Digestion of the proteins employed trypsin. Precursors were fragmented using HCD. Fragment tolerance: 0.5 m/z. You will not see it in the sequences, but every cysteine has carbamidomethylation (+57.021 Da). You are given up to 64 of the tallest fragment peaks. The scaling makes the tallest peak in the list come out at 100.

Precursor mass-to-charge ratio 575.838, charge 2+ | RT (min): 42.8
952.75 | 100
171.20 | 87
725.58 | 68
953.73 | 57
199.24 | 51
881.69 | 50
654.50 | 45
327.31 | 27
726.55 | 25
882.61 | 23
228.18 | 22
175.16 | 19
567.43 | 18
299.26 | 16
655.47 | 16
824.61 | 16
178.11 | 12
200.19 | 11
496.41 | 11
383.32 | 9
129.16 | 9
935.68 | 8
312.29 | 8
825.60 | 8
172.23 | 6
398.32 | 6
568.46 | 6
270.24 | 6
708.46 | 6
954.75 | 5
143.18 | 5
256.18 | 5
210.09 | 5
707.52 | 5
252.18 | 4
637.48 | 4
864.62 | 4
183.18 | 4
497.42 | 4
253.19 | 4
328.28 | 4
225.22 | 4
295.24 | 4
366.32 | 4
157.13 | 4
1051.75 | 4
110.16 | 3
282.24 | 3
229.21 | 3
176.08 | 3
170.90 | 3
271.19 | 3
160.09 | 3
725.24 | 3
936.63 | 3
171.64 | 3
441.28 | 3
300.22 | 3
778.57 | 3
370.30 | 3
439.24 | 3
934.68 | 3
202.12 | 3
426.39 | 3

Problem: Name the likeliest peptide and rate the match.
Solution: VVAGVASALAHR (99%)

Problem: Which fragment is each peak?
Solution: 175.16 y1+ +R, 312.29 y2+ +H, 383.32 y3+ +A, 496.41 y4+ +L, 567.43 y5+ +A, 654.50 y6+ +S, 725.58 y7+ +A, 824.61 y8+ +V, 881.69 y9+ +G, 952.75 y10+ +A, 1051.75 y11+ +V, 199.24 b2+ +VV, 270.24 b3+ +A, 327.31 b4+ +G, 426.39 b5+ +V, 497.42 b6+ +A, 157.13 y1-H2O+, 295.24 y2-NH3+, 366.32 y3-NH3+, 707.52 y7-H2O+, 708.46 y7-NH3+, 864.62 y9-NH3+, 934.68 y10-H2O+, 935.68 y10-NH3+, 252.18 b3-H2O+, 171.20 a2+, 299.26 a4+, 398.32 a5+, 110.16 H immonium, 568.46 y5+ isotope, 726.55 y7+ isotope, 825.60 y8+ isotope, 882.61 y9+ isotope, 936.63 y10-NH3+ isotope, 953.73 y10+ isotope

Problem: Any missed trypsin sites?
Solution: None present.

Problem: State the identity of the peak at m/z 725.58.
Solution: The peak at m/z 725.58 is the ion y7+, which here means the last 7 residues (ASALAHR), charge 1+.